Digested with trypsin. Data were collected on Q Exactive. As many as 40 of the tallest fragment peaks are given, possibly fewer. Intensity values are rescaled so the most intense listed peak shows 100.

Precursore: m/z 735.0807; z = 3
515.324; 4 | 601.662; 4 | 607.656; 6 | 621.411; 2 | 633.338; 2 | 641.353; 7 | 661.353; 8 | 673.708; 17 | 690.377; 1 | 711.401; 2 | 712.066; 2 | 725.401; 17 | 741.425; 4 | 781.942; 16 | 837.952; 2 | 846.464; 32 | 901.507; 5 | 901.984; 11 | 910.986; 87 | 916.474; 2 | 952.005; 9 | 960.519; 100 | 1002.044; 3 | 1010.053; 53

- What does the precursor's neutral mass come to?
  2202.220 Da, obtained as 3 × (m/z − 1.00728).

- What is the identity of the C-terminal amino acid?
  Arginine, R.

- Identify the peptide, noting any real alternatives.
    ALVVEELKNYFRPELLNR (confidence 99%)

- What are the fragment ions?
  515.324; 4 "y4" | 601.662; 4 "unknown" | 607.656; 6 "unknown" | 621.411; 2 "unknown" | 633.338; 2 "unknown" | 641.353; 7 "b6" | 661.353; 8 "y10^2" | 673.708; 17 "y16^3" | 690.377; 1 "unknown" | 711.401; 2 "y17^3" | 712.066; 2 "unknown" | 725.401; 17 "y11^2" | 741.425; 4 "y6" | 781.942; 16 "y12^2" | 837.952; 2 "y13-NH3^2" | 846.464; 32 "y13^2" | 901.507; 5 "unknown" | 901.984; 11 "y14-H2O^2" | 910.986; 87 "y14^2" | 916.474; 2 "unknown" | 952.005; 9 "y15-NH3^2" | 960.519; 100 "y15^2" | 1002.044; 3 "unknown" | 1010.053; 53 "y16^2"